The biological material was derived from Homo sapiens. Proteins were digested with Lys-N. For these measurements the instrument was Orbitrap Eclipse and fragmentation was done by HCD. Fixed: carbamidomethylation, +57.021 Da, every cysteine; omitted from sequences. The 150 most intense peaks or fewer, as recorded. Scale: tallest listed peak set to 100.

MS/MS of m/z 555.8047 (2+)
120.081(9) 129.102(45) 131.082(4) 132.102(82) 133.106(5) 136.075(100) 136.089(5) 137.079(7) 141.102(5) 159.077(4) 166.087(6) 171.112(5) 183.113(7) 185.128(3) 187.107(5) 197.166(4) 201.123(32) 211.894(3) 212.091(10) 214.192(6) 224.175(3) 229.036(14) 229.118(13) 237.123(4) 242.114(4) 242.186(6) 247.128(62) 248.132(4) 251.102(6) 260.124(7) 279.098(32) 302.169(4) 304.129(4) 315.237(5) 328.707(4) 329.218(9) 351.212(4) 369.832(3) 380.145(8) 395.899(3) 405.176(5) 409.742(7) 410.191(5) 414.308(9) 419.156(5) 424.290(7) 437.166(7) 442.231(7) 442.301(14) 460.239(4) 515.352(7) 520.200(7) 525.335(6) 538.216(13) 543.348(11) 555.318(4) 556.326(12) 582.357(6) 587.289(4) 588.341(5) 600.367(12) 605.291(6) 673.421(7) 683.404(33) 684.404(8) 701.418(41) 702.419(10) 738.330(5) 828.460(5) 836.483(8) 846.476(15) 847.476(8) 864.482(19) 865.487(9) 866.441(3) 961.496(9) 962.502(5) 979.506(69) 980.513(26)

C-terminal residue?
The residue is leucine or isoleucine (L/I).

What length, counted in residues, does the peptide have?
Residues: 10.

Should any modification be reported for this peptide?
No, none to report.

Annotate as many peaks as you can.
131.082 → internal TG-CO
132.102 → y(1)+
133.106 → y(1)+ iso1
136.075 → imm(Y)
137.079 → imm(Y) iso1
159.077 → internal TG
183.113 → internal LS-H2O
201.123 → internal LS
214.192 → a(2)+
224.175 → b(2)-H2O+
229.118 → y(2)-H2O+
242.114 → internal TGT-H2O
242.186 → b(2)+
247.128 → y(2)+
248.132 → y(2)+ iso1
251.102 → internal YD-CO
260.124 → internal TGT
279.098 → internal YD
302.169 → internal SIT
329.218 → b(3)+
351.212 → b(7)++
380.145 → internal TYD
410.191 → y(3)+
414.308 → a(4)+
424.290 → b(4)-H2O+
437.166 → internal GTYD
442.301 → b(4)+
515.352 → a(5)+
525.335 → b(5)-H2O+
543.348 → b(5)+
582.357 → b(6)-H2O+
600.367 → b(6)+
673.421 → a(7)+
683.404 → b(7)-H2O+
684.404 → b(7)-H2O+ iso1
701.418 → b(7)+
702.419 → b(7)+ iso1
836.483 → a(8)+
846.476 → b(8)-H2O+
847.476 → b(8)-H2O+ iso1
864.482 → b(8)+
865.487 → b(8)+ iso1
961.496 → b(9)-H2O+
962.502 → b(9)-H2O+ iso1
979.506 → b(9)+
980.513 → b(9)+ iso1

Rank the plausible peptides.
* KLSITGTYDL | 0.99

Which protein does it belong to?
Alpha-1-antitrypsin (SERPINA1, P01009), residues 314 to 323.

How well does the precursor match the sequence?
The theoretical value, m/z 555.8057, yields a relative error of -1.8 ppm.

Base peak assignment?
That's imm(Y) at m/z 136.075, in other words the immonium ion of tyrosine.